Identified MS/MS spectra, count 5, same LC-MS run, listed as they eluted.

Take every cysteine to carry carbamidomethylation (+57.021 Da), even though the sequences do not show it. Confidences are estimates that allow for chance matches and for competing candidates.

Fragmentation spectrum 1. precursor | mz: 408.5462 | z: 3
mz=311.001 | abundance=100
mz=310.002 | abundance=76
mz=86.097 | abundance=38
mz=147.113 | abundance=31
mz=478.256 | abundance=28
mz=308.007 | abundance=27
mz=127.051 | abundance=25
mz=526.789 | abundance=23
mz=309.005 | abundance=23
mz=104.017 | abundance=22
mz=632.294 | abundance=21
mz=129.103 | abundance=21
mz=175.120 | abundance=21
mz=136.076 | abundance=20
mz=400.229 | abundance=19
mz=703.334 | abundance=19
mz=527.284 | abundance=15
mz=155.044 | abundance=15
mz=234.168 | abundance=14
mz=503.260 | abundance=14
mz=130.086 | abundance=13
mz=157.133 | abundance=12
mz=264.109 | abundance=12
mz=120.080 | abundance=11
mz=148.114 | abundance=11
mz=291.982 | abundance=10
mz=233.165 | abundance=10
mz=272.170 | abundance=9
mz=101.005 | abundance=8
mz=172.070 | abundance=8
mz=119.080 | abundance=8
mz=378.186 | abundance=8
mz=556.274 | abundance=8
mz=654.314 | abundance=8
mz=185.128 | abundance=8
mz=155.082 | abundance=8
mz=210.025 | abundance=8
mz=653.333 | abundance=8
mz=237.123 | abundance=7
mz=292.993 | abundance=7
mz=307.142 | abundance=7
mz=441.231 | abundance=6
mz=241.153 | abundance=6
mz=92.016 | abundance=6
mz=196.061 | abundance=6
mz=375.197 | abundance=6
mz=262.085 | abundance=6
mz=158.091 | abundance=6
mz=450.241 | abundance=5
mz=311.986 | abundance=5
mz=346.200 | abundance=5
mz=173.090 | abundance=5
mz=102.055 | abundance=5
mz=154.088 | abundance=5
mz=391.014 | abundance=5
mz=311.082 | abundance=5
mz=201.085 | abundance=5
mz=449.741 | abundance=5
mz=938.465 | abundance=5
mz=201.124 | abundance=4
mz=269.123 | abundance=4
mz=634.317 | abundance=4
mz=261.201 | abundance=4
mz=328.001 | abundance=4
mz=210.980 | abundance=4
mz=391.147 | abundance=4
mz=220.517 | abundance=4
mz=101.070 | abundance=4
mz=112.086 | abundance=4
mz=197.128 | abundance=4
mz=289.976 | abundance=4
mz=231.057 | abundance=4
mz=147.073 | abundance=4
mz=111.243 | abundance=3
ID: GNPGNIRDQPR
Confidence: 0.99
Protein match: Complement C1q subcomponent subunit A (C1qa, P98086) | Residues: 104-114 | Organism: Mus musculus
Matched peaks:
| m/z | ion |
|---|---|
| 86.097 | immonium L/I |
| 101.070 | immonium Q |
| 112.086 | immonium R-NH3 |
| 155.044 | b2-NH3 |
| 158.091 | y1-NH3 |
| 172.070 | b2 |
| 175.120 | y1 |
| 269.123 | b3 |
| 272.170 | y2 |
| 400.229 | y3 |
| 441.231 | y7-NH3++ |
| 449.741 | y7++ |
| 450.241 | y7++ iso1 |
| 478.256 | y8++ |
| 526.789 | y9++ |
| 653.333 | int(PGNIRD) |
| 938.465 | y8-NH3 |

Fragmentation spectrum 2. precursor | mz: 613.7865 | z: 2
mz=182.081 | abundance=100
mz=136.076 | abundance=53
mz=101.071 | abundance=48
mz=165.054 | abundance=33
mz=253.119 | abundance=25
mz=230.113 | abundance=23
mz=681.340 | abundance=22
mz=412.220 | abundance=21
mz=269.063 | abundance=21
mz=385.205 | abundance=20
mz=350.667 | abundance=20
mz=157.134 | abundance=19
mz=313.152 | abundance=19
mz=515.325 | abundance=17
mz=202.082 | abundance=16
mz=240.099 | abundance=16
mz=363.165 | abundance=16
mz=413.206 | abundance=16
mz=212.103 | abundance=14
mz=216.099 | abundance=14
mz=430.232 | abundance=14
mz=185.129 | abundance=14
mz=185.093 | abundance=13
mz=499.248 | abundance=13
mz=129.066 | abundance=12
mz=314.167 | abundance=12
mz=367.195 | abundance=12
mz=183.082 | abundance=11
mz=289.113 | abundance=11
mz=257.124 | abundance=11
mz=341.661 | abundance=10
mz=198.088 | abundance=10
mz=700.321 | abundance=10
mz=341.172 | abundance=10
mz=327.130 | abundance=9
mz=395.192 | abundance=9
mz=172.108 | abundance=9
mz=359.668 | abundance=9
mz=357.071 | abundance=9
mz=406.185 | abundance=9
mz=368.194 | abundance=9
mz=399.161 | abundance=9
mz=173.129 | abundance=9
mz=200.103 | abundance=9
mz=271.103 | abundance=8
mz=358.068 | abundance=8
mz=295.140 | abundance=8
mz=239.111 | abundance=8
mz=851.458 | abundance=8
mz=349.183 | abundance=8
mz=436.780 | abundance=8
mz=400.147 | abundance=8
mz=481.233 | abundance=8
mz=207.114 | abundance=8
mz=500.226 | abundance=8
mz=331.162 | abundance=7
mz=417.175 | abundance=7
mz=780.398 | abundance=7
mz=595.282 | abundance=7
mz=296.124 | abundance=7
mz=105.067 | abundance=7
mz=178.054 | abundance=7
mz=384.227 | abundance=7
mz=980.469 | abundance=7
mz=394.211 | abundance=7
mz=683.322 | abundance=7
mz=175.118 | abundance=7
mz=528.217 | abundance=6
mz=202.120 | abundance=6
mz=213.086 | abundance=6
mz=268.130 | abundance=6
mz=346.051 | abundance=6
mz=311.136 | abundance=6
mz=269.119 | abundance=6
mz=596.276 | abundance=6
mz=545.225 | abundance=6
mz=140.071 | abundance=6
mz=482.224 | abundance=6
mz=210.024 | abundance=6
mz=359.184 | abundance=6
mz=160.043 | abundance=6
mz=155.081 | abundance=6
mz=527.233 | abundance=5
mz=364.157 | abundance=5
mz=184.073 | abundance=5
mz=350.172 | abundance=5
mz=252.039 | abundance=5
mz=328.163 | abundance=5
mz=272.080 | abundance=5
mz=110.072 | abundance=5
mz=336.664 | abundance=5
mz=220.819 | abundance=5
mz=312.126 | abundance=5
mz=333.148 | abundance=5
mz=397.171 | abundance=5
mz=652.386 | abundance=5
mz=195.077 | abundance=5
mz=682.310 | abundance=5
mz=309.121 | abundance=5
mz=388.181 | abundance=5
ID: QTTVSNSQQAY
Confidence: 0.99
Protein match: 14-3-3 protein beta/alpha (Ywhab, Q9CQV8) | Residues: 141-151 | Organism: Mus musculus | Cleavage: one end was not made by the enzyme
Matched peaks:
| m/z | ion |
|---|---|
| 101.071 | a1 |
| 136.076 | immonium Y |
| 182.081 | y1 |
| 202.120 | a2 |
| 212.103 | b2-H2O |
| 213.086 | b2-NH3 |
| 230.113 | b2 |
| 253.119 | y2 |
| 271.103 | int(SNS-H2O) |
| 289.113 | int(SNS) |
| 313.152 | b3-H2O |
| 328.163 | int(QQA) |
| 331.162 | b3 |
| 363.165 | y3-H2O |
| 364.157 | y3-NH3 |
| 388.181 | int(VSNS) |
| 412.220 | b4-H2O |
| 413.206 | b4-NH3 |
| 417.175 | int(SNSQ) |
| 430.232 | b4 |
| 499.248 | b5-H2O |
| 596.276 | y5 |
| 700.321 | b7-H2O |

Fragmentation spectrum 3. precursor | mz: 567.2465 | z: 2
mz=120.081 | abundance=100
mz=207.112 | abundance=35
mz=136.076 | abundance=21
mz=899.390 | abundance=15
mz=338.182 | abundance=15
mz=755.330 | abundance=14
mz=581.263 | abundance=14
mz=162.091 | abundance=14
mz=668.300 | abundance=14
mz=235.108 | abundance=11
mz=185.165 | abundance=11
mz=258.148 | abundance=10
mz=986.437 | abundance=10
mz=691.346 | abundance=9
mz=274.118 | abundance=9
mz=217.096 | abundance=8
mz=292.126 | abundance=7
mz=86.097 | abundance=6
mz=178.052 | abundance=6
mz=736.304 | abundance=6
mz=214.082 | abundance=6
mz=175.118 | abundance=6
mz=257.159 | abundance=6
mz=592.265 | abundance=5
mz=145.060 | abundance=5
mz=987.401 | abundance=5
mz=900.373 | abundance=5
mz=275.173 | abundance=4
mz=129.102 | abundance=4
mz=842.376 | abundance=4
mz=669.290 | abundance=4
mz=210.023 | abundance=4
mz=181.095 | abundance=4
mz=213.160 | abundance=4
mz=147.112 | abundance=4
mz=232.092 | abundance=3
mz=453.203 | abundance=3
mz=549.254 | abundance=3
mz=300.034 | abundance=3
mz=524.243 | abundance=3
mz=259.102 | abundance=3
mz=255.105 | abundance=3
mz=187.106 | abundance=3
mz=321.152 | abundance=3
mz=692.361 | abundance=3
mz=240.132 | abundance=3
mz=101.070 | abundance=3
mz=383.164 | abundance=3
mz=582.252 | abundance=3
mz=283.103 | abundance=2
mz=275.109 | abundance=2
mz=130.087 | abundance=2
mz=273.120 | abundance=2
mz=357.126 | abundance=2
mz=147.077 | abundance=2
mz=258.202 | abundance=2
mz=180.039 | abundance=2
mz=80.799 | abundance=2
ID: FSGSSSGADRY
Confidence: 0.99
Protein match: Immunoglobulin lambda variable 3 (Iglv3, A0A0B4J1K5) | Residues: 85-95 | Organism: Mus musculus | Cleavage: one end was not made by the enzyme
Matched peaks:
| m/z | ion |
|---|---|
| 120.081 | immonium F |
| 136.076 | immonium Y |
| 145.060 | int(SG) |
| 207.112 | a2 |
| 214.082 | int(SGS-H2O) |
| 217.096 | b2-H2O |
| 232.092 | int(SGS) |
| 235.108 | b2 |
| 274.118 | b3-H2O |
| 292.126 | b3 |
| 321.152 | y2-NH3 |
| 338.182 | y2 |
| 453.203 | y3 |
| 524.243 | y4 |
| 581.263 | y5 |
| 668.300 | y6 |
| 755.330 | y7 |
| 842.376 | y8 |
| 899.390 | y9 |
| 986.437 | y10 |

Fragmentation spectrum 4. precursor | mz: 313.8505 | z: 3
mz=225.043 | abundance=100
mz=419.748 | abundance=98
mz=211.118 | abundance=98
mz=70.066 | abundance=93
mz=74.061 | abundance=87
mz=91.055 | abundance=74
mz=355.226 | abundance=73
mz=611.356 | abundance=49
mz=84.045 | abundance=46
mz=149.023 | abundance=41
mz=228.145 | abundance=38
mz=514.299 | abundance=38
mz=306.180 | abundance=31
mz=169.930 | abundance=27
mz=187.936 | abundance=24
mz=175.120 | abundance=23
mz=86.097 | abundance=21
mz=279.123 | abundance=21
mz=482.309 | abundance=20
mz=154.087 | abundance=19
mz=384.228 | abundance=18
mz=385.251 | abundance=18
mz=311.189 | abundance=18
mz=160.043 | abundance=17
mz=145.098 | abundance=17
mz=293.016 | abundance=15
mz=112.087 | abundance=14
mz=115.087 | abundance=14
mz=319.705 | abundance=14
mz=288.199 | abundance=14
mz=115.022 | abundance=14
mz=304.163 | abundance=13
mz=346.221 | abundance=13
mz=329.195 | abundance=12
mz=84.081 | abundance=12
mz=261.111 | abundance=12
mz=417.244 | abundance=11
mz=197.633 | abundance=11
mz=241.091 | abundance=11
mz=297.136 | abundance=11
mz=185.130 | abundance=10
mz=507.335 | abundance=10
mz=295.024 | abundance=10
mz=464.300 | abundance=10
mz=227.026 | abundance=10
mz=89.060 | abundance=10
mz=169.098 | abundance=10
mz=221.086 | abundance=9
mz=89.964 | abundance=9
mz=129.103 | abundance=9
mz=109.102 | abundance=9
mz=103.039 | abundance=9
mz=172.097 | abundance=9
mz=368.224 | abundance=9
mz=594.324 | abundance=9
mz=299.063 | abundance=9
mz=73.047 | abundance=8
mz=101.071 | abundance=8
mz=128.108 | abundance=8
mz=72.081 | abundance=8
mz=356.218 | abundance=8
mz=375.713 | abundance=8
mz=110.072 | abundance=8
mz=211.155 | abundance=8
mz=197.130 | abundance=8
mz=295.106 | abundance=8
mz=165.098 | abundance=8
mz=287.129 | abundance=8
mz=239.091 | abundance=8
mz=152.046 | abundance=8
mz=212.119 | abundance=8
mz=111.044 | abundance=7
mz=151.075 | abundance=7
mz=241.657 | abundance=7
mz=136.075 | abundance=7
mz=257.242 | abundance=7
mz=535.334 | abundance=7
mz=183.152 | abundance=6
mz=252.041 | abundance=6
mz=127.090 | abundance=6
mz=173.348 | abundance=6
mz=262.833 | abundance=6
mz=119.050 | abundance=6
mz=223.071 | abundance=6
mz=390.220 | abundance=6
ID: TARPPLRE
Confidence: 0.99
Cleavage: one end was not made by the enzyme
Matched peaks:
| m/z | ion |
|---|---|
| 70.066 | immonium P |
| 74.061 | a1 |
| 84.045 | immonium E-H2O |
| 86.097 | immonium L/I |
| 112.087 | immonium R-NH3 |
| 145.098 | a2 |
| 165.098 | b3++ |
| 287.129 | y2-NH3 |
| 304.163 | y2 |
| 306.180 | y5++ |
| 329.195 | b3 |
| 375.713 | y6-NH3++ |
| 384.228 | y6++ |
| 417.244 | y3 |
| 419.748 | y7++ |
| 464.300 | int(RPPL) |
| 514.299 | y4 |
| 594.324 | y5-NH3 |
| 611.356 | y5 |

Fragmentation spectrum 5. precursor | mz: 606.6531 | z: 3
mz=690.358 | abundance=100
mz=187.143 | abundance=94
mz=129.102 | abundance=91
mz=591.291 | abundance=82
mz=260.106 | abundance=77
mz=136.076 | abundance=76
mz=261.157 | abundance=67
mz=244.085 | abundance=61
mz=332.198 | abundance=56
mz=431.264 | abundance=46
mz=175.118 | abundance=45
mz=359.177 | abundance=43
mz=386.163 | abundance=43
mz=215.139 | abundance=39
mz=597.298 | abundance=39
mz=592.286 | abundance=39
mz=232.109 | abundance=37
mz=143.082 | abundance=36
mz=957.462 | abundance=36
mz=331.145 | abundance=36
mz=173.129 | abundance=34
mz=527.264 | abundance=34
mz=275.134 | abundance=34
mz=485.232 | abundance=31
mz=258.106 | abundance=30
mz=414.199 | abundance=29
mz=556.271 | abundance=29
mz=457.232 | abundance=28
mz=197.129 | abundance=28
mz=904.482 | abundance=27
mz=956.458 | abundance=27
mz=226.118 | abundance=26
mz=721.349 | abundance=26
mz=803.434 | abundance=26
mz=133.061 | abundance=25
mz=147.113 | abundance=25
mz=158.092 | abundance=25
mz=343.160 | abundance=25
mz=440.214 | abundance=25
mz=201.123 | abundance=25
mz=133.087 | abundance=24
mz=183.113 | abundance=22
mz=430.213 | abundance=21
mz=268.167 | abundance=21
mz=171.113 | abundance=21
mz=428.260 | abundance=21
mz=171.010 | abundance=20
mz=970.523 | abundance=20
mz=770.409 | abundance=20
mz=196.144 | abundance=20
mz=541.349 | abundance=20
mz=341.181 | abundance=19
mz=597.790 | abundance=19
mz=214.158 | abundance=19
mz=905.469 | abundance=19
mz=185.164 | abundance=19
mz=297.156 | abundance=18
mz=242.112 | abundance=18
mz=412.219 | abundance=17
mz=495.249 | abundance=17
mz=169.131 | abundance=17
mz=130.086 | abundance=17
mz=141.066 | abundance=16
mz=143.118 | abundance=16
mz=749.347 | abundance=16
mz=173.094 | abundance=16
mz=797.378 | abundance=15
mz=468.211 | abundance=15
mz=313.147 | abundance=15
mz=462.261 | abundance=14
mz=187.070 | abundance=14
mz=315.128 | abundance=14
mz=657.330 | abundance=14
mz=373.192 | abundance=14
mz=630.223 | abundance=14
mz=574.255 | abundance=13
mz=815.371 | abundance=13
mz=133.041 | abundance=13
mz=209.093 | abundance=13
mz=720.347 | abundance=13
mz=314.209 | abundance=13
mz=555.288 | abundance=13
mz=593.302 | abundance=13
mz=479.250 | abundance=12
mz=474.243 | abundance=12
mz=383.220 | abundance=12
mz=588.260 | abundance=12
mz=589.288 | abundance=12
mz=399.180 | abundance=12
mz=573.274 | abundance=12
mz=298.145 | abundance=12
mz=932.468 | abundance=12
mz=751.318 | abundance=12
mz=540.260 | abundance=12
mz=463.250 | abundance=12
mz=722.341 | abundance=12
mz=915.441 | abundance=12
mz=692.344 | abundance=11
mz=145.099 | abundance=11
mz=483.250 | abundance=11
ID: AADQVATGTVTIVCVANK
Confidence: 0.99
Cleavage: one end was not made by the enzyme
Matched peaks:
| m/z | ion |
|---|---|
| 129.102 | y1-H2O |
| 130.086 | y1-NH3 |
| 133.041 | immonium C(cam) |
| 143.082 | b2 |
| 147.113 | y1 |
| 258.106 | b3 |
| 261.157 | y2 |
| 314.209 | int(VTI) |
| 315.128 | int(ADQ) |
| 331.145 | int(CVA) |
| 332.198 | y3 |
| 343.160 | int(DQV) |
| 359.177 | int(VCV) |
| 373.192 | int(IVC) |
| 386.163 | b4 |
| 414.199 | int(ADQV) |
| 430.213 | int(VCVA) |
| 431.264 | y4 |
| 468.211 | b5-NH3 |
| 485.232 | b5 |
| 556.271 | b6 |
| 574.255 | y5-NH3 |
| 591.291 | y5 |
| 657.330 | b7 |
| 690.358 | y6 |
| 797.378 | b9-H2O |
| 803.434 | y7 |
| 904.482 | y8 |

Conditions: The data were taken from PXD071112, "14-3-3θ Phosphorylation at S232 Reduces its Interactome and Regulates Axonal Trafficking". The sample under study is from Mus musculus. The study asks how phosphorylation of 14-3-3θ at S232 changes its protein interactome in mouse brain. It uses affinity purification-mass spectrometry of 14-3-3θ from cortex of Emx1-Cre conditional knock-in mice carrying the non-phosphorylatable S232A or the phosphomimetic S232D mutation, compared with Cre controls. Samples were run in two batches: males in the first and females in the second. Sample details: material: cerebral cortex; genotype: Cre control; sex: male; time: 3 months of age; extract: anti-14-3-3θ immunoprecipitation. Enzyme: trypsin. Mass spectrometer: LTQ Orbitrap Velos. Fragmentation method: HCD.